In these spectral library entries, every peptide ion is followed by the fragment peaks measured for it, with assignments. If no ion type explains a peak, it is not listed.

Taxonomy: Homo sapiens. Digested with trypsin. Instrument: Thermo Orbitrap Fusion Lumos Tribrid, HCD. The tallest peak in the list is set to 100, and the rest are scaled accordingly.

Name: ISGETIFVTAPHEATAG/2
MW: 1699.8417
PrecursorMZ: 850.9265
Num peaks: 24
110.0714 8 imm. H
120.0808 6 imm. F
147.0750 6 y2
173.1279 11 a2
201.1229 15 b2
240.1346 10 b3-18
270.1088 17 internal GET-18
274.1045 18 internal SGE
288.1190 11 internal GET
362.2056 8 internal TIF
364.1618 27 internal PHE
375.1496 21 internal SGET
387.1877 8 b4
407.2026 9 internal TAPH
435.1975 25 internal APHE
470.2247 42 b5-18
488.2349 19 b5
536.2481 24 internal PHEAT
585.2629 22 y6
607.2853 31 internal PHEATA
664.3063 17 y7-18
682.3156 100 y7
854.4014 19 y9
1100.5356 22 y11
Assignment confidence: 0.99

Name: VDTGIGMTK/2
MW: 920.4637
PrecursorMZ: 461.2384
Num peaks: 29
84.0808 28 imm. K-17
86.0965 75 imm. L/I
88.0394 14 imm. D
104.0528 7 imm. M
129.1022 42 y1-18
130.0862 24 y1-17
147.1127 40 y1
159.0764 10 internal TG
187.1076 72 a2
189.0690 7 internal GM
215.1025 58 b2
217.0818 8 internal DT
228.1340 14 internal GIG
230.1499 22 y2-18
248.1602 77 y2
256.0926 23 internal DTG-18
274.1021 6 internal DTG
290.1171 14 internal GMT
329.1815 14 internal TGIG
379.2001 28 y3
403.2005 6 internal IGMT
418.2124 9 y4-18
436.2222 100 y4
549.3051 22 y5
606.3258 35 y6
689.3628 7 y7-18
707.3731 34 y7
804.3878 12 y8-18
822.3967 16 y8
Assignment confidence: 0.99

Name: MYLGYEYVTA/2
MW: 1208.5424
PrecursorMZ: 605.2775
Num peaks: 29
86.0962 18 imm. L/I
90.0547 6 y1
102.0548 3 imm. E
104.0527 11 imm. M
136.0755 65 imm. Y
173.0918 18 y2-18
173.1284 8 internal VT-28
191.1023 100 y2
193.0971 14 internal GY-28
201.1229 13 internal VT
221.0915 14 internal GY
235.1446 9 internal YV-28
249.1595 7 internal YL-28
263.1387 6 internal YV
265.1195 6 internal YE-28
267.1156 63 a2
272.1614 5 y3-18
277.1555 4 internal YL
293.1135 21 internal YE
295.1107 30 b2
334.1765 13 internal YLG
350.1348 17 internal GYE
408.1943 8 b3
435.2271 6 y4-18
456.1777 7 internal YEY
463.2166 10 internal LGYE
513.1951 9 internal GYEY
729.3235 6 a6
757.3231 7 b6
Assignment confidence: 0.99

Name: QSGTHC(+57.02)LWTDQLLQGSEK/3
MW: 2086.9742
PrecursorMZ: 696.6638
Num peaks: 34
110.0711 80 imm. H
129.1019 20 y1-18
130.0860 11 y1-17
147.1124 17 y1
159.0914 100 imm. W
217.0817 14 internal TD
244.0921 24 internal DQ
258.1443 13 y2-18
327.1273 26 b6-18(2+)
345.1409 12 internal TDQ
363.1870 16 y3
420.2087 56 y4
477.2024 14 b8-17(2+)
493.2151 13 b5-18
494.2015 20 b5-17
511.2266 13 b5
530.2571 20 y5-18
531.2419 48 y5-17
548.2676 43 y5
584.7441 12 b10-18(2+)
648.7728 10 b11-18(2+)
654.2316 52 b6-17
661.3524 80 y6
671.2590 13 b6
766.3325 18 b7-18
767.3170 60 b7-17
774.4354 43 y7
784.3441 18 b7
885.4672 20 y8-17
902.4993 15 y8
953.3941 15 b8-17
1017.5190 24 y9
1118.5708 17 y10
1169.4719 13 b10-17
Assignment confidence: 0.99

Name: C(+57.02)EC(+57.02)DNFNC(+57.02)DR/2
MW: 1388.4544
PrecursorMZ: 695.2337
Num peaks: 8
133.0430 63 a1
175.1196 55 y1
262.0849 87 a2
290.0796 54 b2
564.2192 100 y4
711.2919 51 y5
825.3320 73 y6
940.3583 55 y7
Assignment confidence: 0.99